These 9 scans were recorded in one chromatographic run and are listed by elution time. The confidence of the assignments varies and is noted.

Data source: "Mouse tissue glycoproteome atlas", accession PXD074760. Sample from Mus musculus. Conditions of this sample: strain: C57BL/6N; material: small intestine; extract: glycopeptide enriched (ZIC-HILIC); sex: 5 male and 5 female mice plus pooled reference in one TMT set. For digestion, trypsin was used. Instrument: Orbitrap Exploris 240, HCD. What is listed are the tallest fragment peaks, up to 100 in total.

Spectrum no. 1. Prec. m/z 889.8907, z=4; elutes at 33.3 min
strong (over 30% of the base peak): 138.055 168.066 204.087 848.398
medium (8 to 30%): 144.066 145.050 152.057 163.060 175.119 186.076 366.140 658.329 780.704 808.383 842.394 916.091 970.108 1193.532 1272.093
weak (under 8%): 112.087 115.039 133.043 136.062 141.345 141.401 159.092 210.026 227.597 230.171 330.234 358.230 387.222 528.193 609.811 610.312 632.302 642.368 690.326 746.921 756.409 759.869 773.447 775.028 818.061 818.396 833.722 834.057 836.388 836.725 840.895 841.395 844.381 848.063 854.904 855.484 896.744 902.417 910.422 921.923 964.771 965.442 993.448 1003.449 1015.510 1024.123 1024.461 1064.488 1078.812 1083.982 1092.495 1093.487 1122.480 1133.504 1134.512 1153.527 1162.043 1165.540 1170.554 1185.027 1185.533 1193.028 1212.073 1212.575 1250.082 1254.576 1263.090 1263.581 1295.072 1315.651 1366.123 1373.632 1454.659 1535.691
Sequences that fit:
1) [+229.1629]-QC[+57.0215]N[+1216.4229]GTATC[+57.0215]WC[+57.0215]VNTAGVRR	90%
Precursor mass error: +6.3 ppm | Bonds covered: 5 of 17 | Measured neutral mass: 3555.534 Da | Residues whose order the peaks leave open: C2-N3, G4-C8, W9-V11, N12-R17
Peak assignments: 112.087 R-NH3 immonium, 133.043 C(cam) immonium, 138.055 HexNAc fragment oxonium, 144.066 HexNAc fragment oxonium, 159.092 W immonium, 168.066 HexNAc-2H2O oxonium, 175.119 y1+, 186.076 HexNAc-H2O oxonium, 204.087 HexNAc oxonium, 230.171 tag ion, 330.234 a1+, 358.230 b1+, 366.140 HexHexNAc oxonium, 387.222 y7++, 528.193 Hex2HexNAc oxonium, 609.811 y10++, 610.312 y10++ isotope, 632.302 b3+, 642.368 y6-NH3+, 756.409 y7-NH3+, 780.704 Y0+++, 844.381 b6-NH3+, 848.398 Y1+++, 854.904 y15++, 855.484 y8-NH3+, 916.091 Y2+++, 970.108 Y3+++, 1015.510 y9-NH3+, 1024.123 Y4+++, 1122.480 b8+, 1170.554 Y0++, 1272.093 Y1++, 1373.632 Y2++, 1454.659 Y3++, 1535.691 Y4++

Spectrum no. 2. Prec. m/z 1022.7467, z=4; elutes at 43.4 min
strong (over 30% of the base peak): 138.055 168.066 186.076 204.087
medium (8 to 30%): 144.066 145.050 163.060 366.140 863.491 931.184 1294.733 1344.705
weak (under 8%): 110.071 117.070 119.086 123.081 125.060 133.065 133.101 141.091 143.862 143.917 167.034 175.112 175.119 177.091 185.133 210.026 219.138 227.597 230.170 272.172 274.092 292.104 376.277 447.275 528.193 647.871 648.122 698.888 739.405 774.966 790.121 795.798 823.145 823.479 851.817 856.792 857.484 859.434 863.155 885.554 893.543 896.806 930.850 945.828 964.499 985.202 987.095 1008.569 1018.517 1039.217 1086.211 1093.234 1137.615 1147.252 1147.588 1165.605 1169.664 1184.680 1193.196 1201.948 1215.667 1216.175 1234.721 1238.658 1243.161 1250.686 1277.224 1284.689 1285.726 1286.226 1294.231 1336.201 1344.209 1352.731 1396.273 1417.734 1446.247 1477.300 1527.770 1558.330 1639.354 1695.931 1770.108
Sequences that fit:
1) [+229.1629]-YK[+229.1629]GLNLTEDTYK[+229.1629]PR carrying about 1703 Da of N-glycan of unsettled composition	90%
Measured neutral mass: 4086.958 Da
Peak assignments: 138.055 HexNAc fragment oxonium, 144.066 HexNAc fragment oxonium, 168.066 HexNAc-2H2O oxonium, 175.119 y1+, 186.076 HexNAc-H2O oxonium, 204.087 HexNAc oxonium, 230.170 tag ion, 272.172 y2+, 366.140 HexHexNAc oxonium, 447.275 y5++, 528.193 Hex2HexNAc oxonium, 647.871 Y1++++, 648.122 Y1++++ isotope, 795.798 Y0+++, 863.491 Y1+++, 893.543 y5+, 931.184 Y2+++, 985.202 Y3+++, 1008.569 y6+, 1039.217 Y4+++, 1093.234 Y5+++, 1137.615 y7+, 1193.196 Y0++, 1238.658 y8+, 1294.733 Y1++, 1396.273 Y2++, 1477.300 Y3++, 1558.330 Y4++, 1639.354 Y5++

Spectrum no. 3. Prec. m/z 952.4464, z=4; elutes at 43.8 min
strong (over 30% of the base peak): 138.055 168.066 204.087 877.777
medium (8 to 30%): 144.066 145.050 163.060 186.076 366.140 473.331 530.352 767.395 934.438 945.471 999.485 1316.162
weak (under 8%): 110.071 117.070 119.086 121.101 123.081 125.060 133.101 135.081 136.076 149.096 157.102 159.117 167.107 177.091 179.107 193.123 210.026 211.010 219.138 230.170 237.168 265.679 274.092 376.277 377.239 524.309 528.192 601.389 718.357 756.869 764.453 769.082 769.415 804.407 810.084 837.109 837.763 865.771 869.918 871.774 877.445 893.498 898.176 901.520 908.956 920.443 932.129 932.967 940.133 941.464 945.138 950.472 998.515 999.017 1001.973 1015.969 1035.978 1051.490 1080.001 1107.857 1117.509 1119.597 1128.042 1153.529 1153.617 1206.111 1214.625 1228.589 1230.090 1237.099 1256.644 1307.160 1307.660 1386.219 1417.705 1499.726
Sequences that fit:
1) [+229.1629]-FFQNGNRTNPEEYAGPK[+229.1629] with an N-glycan of about 1379 Da, composition not settled, taking the precursor as the M+1 isotope peak	90%
Measured neutral mass: 3805.756 Da
Peak assignments: 136.076 Y immonium, 138.055 HexNAc fragment oxonium, 144.066 HexNAc fragment oxonium, 168.066 HexNAc-2H2O oxonium, 186.076 HexNAc-H2O oxonium, 204.087 HexNAc oxonium, 230.170 tag ion, 237.168 y2++, 265.679 y3++, 366.140 HexHexNAc oxonium, 376.277 y1+, 377.239 b1+, 473.331 y2+, 524.309 b2+, 528.192 Hex2HexNAc oxonium, 530.352 y3+, 601.389 y4+, 764.453 y5+, 877.445 Y1+++, 893.498 y6+, 920.443 b6-NH3+, 945.138 Y2+++, 1119.597 y8+

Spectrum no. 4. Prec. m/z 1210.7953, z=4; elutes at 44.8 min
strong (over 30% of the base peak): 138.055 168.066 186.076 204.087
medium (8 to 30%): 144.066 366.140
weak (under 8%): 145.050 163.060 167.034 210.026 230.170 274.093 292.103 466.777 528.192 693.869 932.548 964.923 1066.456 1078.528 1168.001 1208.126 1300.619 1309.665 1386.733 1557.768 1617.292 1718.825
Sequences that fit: no reliable match
Measured neutral mass: 4839.152 Da

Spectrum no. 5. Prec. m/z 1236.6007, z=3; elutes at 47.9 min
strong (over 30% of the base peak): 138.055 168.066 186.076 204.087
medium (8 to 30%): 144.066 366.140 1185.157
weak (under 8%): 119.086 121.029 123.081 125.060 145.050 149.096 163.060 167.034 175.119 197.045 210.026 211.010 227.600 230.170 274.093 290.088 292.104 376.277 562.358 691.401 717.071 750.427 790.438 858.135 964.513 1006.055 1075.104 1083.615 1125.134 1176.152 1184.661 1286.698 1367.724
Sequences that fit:
1) [+229.1629]-EK[+229.1629]ANTSIC[+57.0215]LEWK[+229.1629] with an N-glycan of about 1541 Da, composition not settled, taking the precursor as the M+1 isotope peak	90%
Measured neutral mass: 3706.780 Da
Peak assignments: 138.055 HexNAc fragment oxonium, 144.066 HexNAc fragment oxonium, 168.066 HexNAc-2H2O oxonium, 186.076 HexNAc-H2O oxonium, 204.087 HexNAc oxonium, 230.170 tag ion, 366.140 HexHexNAc oxonium, 376.277 y1+, 562.358 y2+, 691.401 y3+, 790.438 Y1+++, 858.135 Y2+++, 964.513 y5+, 1083.615 Y0++, 1185.157 Y1++, 1286.698 Y2++, 1367.724 Y3++

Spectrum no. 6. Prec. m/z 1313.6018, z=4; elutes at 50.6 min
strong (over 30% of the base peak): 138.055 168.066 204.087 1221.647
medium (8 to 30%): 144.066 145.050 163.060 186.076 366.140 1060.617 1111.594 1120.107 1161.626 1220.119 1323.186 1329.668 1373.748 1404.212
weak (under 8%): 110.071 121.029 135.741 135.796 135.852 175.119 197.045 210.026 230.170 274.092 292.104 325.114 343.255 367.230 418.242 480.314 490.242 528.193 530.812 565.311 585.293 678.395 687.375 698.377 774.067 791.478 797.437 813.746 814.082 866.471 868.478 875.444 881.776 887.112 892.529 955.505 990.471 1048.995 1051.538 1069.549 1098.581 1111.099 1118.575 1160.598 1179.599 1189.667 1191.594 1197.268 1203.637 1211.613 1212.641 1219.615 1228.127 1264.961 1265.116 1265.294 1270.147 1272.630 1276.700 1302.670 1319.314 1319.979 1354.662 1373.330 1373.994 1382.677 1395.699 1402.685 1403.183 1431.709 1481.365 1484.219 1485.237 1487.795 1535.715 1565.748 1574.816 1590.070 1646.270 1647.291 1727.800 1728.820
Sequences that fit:
1) [+229.1629]-HLNASNPSEPATIIFTAAR, glycosylated (about 3010 Da of glycan, composition uncertain), taking the precursor as the M+2 isotope peak	90%
Measured neutral mass: 5250.378 Da
Peak assignments: 110.071 H immonium, 138.055 HexNAc fragment oxonium, 144.066 HexNAc fragment oxonium, 168.066 HexNAc-2H2O oxonium, 175.119 y1+, 186.076 HexNAc-H2O oxonium, 204.087 HexNAc oxonium, 230.170 tag ion, 366.140 HexHexNAc oxonium, 367.230 b1+, 418.242 y4+, 480.314 b2+, 528.193 Hex2HexNAc oxonium, 530.812 y10++, 565.311 y5+, 678.395 y6+, 687.375 y13++, 791.478 y7+, 866.471 b6+, 892.529 y8+, 1060.617 y10+, 1120.107 Y0++, 1179.599 b9+, 1189.667 y11+, 1221.647 Y1++, 1276.700 y12+, 1323.186 Y2++, 1329.668 b11-H2O+, 1373.748 y13+, 1404.212 Y3++, 1431.709 b12-NH3+, 1485.237 Y4++, 1487.795 y14+, 1574.816 y15+

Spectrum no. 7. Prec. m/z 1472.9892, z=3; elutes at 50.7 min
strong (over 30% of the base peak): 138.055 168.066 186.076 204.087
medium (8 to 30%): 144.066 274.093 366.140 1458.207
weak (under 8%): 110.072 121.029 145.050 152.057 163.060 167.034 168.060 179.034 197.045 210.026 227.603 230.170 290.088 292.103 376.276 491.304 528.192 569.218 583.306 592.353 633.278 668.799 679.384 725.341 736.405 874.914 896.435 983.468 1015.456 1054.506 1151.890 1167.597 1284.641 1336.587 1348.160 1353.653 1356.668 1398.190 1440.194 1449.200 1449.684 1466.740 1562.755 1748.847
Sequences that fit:
1) [+229.1629]-SEHNDSYALLGELASC[+57.0215]GSTDK[+229.1629] plus an N-glycan near 1705 Da; its composition is open	90%
Measured neutral mass: 4415.946 Da
Peak assignments: 110.072 H immonium, 138.055 HexNAc fragment oxonium, 144.066 HexNAc fragment oxonium, 168.066 HexNAc-2H2O oxonium, 186.076 HexNAc-H2O oxonium, 204.087 HexNAc oxonium, 230.170 tag ion, 366.140 HexHexNAc oxonium, 376.276 y1+, 491.304 y2+, 528.192 Hex2HexNAc oxonium, 583.306 b3+, 592.353 y3+, 679.384 y4+, 736.405 y5+, 896.435 y6+, 983.468 y7+, 1054.506 y8+, 1167.597 y9+, 1353.653 y11+, 1356.668 Y0++, 1458.207 Y1++, 1466.740 y12+

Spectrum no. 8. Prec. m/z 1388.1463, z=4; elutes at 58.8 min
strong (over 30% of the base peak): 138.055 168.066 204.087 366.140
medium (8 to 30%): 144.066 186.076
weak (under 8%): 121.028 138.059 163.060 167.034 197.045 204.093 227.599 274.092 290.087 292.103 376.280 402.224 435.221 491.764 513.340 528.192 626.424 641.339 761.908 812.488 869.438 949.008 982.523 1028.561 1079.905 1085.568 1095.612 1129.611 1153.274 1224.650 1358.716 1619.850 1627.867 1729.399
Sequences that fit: none found
Measured neutral mass: 5548.556 Da

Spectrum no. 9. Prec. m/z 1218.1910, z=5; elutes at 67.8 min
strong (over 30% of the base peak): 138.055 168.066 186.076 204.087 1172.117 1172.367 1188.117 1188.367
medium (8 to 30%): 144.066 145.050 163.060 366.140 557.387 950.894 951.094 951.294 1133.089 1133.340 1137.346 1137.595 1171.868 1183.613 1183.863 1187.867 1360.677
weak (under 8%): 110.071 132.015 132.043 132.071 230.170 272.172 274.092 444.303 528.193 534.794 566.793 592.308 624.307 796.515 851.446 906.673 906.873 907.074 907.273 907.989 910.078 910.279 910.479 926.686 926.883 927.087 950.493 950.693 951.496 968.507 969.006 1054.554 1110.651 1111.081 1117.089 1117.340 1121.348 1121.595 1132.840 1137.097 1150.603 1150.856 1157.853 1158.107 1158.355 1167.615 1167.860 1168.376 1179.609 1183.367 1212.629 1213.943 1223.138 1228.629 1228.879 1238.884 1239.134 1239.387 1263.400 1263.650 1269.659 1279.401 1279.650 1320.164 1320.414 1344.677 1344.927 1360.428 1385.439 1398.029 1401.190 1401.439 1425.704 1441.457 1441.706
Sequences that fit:
1) [+229.1629]-TILPAAAQDVYYRDEIGNVSTSHLLILDDSVEM[+15.9949]EIRPR, glycosylated (about 1541 Da of glycan, composition uncertain), taking the precursor as the M+1 isotope peak	90%
Measured neutral mass: 6085.919 Da
Peak assignments: 110.071 H immonium, 138.055 HexNAc fragment oxonium, 144.066 HexNAc fragment oxonium, 168.066 HexNAc-2H2O oxonium, 186.076 HexNAc-H2O oxonium, 204.087 HexNAc oxonium, 230.170 tag ion, 272.172 y2+, 366.140 HexHexNAc oxonium, 444.303 b2+, 528.193 Hex2HexNAc oxonium, 534.794 y9-CH4SO++, 557.387 b3+, 566.793 y9++, 592.308 y10-CH4SO++, 624.307 y10++, 796.515 b6+, 851.446 y14++, 907.989 y15++, 950.493 Y1^5, 950.693 Y1^5 isotope, 950.894 Y1^5 2nd isotope, 951.094 Y1^5 3rd isotope, 968.507 b15++, 969.006 b15++ isotope, 1137.097 Y0++++, 1137.346 Y0++++ isotope, 1137.595 Y0++++ 2nd isotope, 1167.615 b30+++, 1183.613 y10-CH4SO+, 1187.867 Y1++++, 1188.117 Y1++++ isotope, 1188.367 Y1++++ 2nd isotope